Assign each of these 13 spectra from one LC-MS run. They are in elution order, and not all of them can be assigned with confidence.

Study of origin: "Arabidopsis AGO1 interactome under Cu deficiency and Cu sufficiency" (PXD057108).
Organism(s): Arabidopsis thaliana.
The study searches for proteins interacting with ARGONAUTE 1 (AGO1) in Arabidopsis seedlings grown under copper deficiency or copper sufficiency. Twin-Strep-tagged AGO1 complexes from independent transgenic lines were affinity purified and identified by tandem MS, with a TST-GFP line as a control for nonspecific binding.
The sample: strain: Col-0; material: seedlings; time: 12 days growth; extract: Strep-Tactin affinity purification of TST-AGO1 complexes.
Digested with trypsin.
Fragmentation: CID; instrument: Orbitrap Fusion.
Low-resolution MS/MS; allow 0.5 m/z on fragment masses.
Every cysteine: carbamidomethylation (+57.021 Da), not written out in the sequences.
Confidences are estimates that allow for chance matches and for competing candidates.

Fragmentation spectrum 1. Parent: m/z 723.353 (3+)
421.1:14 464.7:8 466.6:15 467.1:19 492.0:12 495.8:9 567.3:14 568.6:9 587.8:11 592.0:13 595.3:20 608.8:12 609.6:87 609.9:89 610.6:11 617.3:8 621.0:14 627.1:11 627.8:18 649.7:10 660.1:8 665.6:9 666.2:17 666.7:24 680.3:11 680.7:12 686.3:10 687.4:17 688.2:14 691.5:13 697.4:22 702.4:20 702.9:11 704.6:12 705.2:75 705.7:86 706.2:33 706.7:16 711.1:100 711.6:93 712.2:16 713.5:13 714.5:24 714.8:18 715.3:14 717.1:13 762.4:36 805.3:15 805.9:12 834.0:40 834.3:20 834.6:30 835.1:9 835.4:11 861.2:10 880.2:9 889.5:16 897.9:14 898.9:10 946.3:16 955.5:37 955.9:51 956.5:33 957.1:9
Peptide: EKDQGSISSTSDLYGNRGPR as its M+1 isotope
Assignment confidence: good, 90%
Fragment assignments:
a6: 617.3
y13++: 705.7
y16++: 834.0
y17++: 897.9
y18++: 955.9

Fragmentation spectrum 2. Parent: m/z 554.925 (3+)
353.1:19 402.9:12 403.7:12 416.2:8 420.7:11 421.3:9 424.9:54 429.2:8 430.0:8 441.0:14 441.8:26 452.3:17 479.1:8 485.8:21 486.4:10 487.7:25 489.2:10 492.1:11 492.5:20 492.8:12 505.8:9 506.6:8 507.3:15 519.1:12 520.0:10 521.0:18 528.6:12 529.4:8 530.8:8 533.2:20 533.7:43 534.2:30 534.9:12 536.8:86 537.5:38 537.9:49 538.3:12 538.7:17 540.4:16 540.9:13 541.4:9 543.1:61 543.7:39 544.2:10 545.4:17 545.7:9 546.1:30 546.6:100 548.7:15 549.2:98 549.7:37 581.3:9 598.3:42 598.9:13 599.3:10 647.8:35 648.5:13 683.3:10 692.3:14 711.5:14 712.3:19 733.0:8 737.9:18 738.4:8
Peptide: NQQDAQTAINEMNGK as its M+1 isotope
Assignment confidence: tentative, 40%
Runners-up: other (tentative, 60%)
Fragment assignments:
b8++: 429.2
b9++: 485.8
y9++: 489.2
b10-H2O++: 533.7
b10++: 543.1
b11-H2O++: 598.3
y6: 692.3

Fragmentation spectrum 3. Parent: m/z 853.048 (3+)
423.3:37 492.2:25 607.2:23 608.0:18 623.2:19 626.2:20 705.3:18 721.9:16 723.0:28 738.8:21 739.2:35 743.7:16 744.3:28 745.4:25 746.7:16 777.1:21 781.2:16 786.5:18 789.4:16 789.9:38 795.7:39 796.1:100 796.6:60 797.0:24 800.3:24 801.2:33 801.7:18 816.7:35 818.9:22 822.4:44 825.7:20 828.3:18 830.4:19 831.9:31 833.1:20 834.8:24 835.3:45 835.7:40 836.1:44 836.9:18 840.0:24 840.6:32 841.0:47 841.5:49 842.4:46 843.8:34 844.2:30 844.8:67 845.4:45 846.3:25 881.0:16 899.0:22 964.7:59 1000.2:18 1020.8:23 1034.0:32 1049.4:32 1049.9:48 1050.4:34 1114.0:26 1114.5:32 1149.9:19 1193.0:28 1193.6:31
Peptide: no peptide assigned

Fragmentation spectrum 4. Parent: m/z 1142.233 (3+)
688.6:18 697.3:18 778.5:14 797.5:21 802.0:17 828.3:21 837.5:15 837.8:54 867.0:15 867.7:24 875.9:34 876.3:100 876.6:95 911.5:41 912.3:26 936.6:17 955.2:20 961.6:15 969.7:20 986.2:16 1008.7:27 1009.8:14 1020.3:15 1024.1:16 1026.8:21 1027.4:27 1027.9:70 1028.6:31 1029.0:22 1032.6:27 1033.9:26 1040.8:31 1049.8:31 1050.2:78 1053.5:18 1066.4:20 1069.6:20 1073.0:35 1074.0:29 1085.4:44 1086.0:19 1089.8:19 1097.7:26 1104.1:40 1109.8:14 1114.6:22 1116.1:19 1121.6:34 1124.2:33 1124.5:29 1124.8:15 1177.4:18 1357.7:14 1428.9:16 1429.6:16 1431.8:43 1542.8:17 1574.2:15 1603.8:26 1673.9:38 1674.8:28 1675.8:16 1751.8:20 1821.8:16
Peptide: SPVYSERDGGETPQVAPPGAAASPLAENISVDNK as its M+1 isotope
Assignment confidence: good, 85%
Runners-up: other (speculative, 15%)
Fragment assignments:
b13++: 688.6
b15++: 802.0
b16++: 837.8
y18++: 876.3
y19++: 911.5
b21++: 1033.9
b22++: 1069.6
b23-H2O++: 1104.1
y23++: 1124.2
b11: 1177.4
y13: 1357.7
y14: 1428.9
b29++: 1431.8
b16: 1673.9
b16 isotope: 1674.8
y19: 1821.8

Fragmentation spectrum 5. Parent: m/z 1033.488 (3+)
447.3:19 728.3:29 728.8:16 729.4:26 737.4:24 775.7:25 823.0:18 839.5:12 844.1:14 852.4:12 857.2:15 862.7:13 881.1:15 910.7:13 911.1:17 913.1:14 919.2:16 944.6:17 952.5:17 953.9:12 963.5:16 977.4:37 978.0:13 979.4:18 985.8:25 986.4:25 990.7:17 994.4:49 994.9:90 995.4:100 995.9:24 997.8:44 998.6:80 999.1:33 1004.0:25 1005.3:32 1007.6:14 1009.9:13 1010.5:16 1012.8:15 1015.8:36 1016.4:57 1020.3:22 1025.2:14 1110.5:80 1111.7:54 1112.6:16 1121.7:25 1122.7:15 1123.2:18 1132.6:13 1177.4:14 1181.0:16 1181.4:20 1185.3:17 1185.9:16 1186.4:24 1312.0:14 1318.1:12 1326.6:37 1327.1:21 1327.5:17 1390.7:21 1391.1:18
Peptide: SRDYTNPYLPVNQTAMDGSMQPALGADGK as its M+1 isotope
Assignment confidence: fair, 70%
Runners-up: SRDYTNPYLPVNQTAMDGSMQ[Deamidated]PALGADGK (speculative, 15%); other (speculative, 15%)
A deamidated peptide is hard to tell from a heavier isotope of the unmodified one.
Fragment assignments for the leading candidate:
y5: 447.3
y8: 728.3
b6: 737.4
y16++: 775.7
y17++ or y9-NH3: 839.5
b8-H2O: 979.4
y20++: 994.9
b18++: 1012.8
b9: 1110.5
b9 isotope: 1111.7
b20++: 1121.7
y22++: 1132.6
y23++: 1181.4
b21++: 1185.9
b24++: 1326.6

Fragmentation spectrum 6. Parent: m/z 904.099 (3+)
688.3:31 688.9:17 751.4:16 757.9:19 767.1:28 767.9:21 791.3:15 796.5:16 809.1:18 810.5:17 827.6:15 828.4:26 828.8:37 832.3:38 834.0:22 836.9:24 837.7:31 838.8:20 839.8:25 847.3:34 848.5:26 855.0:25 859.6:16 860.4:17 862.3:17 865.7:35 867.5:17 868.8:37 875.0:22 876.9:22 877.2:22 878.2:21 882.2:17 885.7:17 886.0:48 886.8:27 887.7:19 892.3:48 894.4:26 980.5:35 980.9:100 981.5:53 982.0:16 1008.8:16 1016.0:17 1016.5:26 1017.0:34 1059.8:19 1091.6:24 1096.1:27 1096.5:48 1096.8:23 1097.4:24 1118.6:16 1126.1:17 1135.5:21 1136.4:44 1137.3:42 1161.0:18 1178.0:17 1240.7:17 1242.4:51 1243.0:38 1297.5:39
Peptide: LLYECAPMSFIVEQAGGKGSDGHSR as its M+1 isotope
Assignment confidence: fair, 75%
Runners-up: other (speculative, 25%)
Fragment assignments:
b7: 847.3
b15++: 876.9
y19++: 980.9
y20++: 1016.0
y21++: 1096.5
y23++: 1242.4

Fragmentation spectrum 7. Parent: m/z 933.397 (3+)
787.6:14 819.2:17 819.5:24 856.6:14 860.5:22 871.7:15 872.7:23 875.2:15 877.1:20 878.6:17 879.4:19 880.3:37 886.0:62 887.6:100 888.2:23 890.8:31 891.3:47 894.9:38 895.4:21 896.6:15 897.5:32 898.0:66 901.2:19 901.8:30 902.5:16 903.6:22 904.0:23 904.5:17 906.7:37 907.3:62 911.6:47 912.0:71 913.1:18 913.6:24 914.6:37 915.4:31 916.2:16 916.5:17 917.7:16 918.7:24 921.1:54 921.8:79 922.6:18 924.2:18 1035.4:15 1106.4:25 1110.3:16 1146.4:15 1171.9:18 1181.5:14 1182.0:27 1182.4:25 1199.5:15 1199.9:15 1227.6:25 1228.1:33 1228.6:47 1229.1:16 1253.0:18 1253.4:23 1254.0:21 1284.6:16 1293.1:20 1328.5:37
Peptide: no confident match

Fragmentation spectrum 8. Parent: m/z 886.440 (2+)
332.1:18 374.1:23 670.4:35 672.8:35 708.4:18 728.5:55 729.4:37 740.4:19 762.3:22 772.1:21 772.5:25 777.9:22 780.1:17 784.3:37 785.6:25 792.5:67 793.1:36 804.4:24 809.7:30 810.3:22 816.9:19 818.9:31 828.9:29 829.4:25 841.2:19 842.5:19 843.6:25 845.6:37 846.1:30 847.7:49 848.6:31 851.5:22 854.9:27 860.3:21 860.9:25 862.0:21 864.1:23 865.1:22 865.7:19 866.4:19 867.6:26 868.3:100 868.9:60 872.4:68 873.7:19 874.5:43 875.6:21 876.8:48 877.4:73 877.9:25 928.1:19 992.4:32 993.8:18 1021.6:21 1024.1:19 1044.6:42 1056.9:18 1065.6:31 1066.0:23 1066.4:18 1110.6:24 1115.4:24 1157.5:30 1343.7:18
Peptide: NEALWNCVNPLGANAK as its M+1 isotope
Assignment confidence: speculative, 30%
Runners-up: other (fair, 70%)
Fragment assignments:
y3: 332.1
y7: 670.4
y12++: 672.8
y8: 784.3
y15++: 828.9
a7: 860.3
y9-NH3: 866.4
p-H2O++: 876.8
y11: 1157.5
y12: 1343.7

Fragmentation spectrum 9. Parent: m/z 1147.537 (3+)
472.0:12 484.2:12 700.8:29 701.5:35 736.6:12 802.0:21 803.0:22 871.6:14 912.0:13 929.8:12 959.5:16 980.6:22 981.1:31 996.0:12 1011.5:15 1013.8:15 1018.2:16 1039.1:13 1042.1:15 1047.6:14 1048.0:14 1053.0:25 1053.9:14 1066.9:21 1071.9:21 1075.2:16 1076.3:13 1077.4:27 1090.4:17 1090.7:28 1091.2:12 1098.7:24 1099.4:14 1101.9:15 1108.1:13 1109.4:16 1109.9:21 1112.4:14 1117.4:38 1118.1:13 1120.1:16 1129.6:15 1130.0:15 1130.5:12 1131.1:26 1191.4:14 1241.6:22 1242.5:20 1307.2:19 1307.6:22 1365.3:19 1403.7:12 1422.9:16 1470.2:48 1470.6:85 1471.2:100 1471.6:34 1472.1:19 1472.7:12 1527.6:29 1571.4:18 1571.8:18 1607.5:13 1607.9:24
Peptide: VEASNPNDMTGETGTLGYMAPEVLNGNPYNRK as its M+1 isotope
Assignment confidence: fair, 65%
Runners-up: VEASNPNDMTGETGTLGYMAPEVLN[Deamidated]GNPYNRK (speculative, 10%); other (speculative, 25%)
A deamidated peptide is hard to tell from a heavier isotope of the unmodified one.
Fragment assignments for the leading candidate:
b5-NH3: 484.2
y13++: 736.6
y14++: 802.0
y16++: 912.0
y27+++: 980.6
b20-H2O++: 1011.5
y19++ or y29+++: 1047.6
b11-NH3: 1099.4
y22++: 1191.4
y23++: 1241.6
y24++: 1307.2
b14: 1403.7
y27++: 1470.6
y28++: 1527.6

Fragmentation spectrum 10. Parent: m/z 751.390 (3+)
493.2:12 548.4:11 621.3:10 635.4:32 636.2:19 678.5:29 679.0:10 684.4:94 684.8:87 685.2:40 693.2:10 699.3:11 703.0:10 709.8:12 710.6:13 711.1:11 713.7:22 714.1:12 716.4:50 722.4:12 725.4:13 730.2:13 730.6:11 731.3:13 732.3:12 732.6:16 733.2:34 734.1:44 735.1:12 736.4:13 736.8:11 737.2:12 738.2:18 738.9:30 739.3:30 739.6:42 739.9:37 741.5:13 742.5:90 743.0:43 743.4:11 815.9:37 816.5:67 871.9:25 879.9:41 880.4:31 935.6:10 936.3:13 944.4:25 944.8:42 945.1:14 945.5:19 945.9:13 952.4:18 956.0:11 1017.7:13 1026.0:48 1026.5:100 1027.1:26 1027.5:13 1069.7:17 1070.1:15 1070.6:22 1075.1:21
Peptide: LSYEQFGAFLGNVKDLNAHK as its M+1 isotope
Assignment confidence: good, 90%
Fragment assignments:
b4: 493.2
y10++: 548.4
b5: 621.3
y12++: 678.5
y18+++: 684.4
y13++ or b13++: 714.1
y14++: 742.5
y15++: 815.9
y16++: 879.9
y17++: 944.8
y18++: 1026.0
y19++: 1069.7

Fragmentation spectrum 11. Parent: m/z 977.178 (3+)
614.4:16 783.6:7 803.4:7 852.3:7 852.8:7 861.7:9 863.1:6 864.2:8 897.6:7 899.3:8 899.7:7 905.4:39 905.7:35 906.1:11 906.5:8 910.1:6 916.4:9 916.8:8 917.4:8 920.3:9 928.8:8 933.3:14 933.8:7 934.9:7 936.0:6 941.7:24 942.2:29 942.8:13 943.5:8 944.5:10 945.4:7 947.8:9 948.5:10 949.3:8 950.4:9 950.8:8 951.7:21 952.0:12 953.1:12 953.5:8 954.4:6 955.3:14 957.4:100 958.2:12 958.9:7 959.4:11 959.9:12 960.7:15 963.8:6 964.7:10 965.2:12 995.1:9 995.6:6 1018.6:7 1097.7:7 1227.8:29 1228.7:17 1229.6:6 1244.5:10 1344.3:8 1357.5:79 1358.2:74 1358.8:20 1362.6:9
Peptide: SKPETGEVIGVFESLQPSDTDLGAKVPK as its M+1 isotope
Assignment confidence: speculative, 30%
Runners-up: other (fair, 70%)
Fragment assignments:
y26+++: 905.4
y17++: 916.4
b18++: 943.5
b11: 1097.7
y12: 1227.8
y12 isotope: 1228.7
b12 or y24++: 1244.5
y26++: 1357.5

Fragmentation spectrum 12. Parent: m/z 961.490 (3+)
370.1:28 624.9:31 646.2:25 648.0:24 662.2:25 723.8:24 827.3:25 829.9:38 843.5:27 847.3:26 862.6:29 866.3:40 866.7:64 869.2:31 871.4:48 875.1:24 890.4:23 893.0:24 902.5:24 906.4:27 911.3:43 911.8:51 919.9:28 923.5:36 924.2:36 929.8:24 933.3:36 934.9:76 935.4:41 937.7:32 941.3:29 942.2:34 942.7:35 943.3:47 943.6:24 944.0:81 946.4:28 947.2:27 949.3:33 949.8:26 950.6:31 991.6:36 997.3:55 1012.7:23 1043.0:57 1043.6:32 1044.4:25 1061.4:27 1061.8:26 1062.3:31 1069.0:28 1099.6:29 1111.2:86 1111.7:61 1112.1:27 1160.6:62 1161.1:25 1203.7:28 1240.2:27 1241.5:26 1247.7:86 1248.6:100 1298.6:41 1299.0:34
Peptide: TSSDTAVVETAQSDDVIFKEIFPVQR
Assignment confidence: good, 90%
Fragment assignments:
y5: 646.2
b7: 662.2
y14++: 847.3
b9: 890.4
y15++: 911.3
y16++: 946.4
b10: 991.6
y17++: 997.3
y18++: 1061.4
y19++: 1111.2
y20++: 1160.6
b23++: 1241.5

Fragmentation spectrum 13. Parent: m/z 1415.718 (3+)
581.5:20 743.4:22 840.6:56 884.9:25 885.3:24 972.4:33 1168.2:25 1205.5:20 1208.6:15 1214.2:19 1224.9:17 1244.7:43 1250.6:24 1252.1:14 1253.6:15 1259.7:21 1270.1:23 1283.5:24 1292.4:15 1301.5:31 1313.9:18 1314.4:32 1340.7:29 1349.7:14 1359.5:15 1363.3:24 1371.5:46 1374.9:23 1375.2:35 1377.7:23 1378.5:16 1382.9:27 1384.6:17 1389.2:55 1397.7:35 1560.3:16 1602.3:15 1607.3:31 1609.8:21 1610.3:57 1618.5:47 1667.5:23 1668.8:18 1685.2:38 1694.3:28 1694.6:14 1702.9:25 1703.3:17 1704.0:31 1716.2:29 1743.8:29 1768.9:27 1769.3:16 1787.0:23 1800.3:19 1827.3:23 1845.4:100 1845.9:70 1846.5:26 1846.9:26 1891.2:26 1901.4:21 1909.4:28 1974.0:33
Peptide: LLSLQPTSADVVYKEVNDSELSSPSSDNLEDAPPSISLVK as its M+1 isotope
Assignment confidence: fair, 65%
Runners-up: LLSLQ[Deamidated]PTSADVVYKEVNDSELSSPSSDNLEDAPPSISLVK (speculative, 15%); other (speculative, 20%)
Fragment assignments for the leading candidate:
y7: 743.4
y8 or b8: 840.6
y17++: 885.3
y19++: 972.4
b12: 1224.9
y13: 1382.9
y29++: 1560.3
b30++ or y30++: 1609.8
b31++ or y31++: 1667.5
b32++ or y32++: 1702.9
y17: 1768.9
b34++: 1800.3
y35++: 1845.4
b36-H2O++: 1891.2
y36++: 1909.4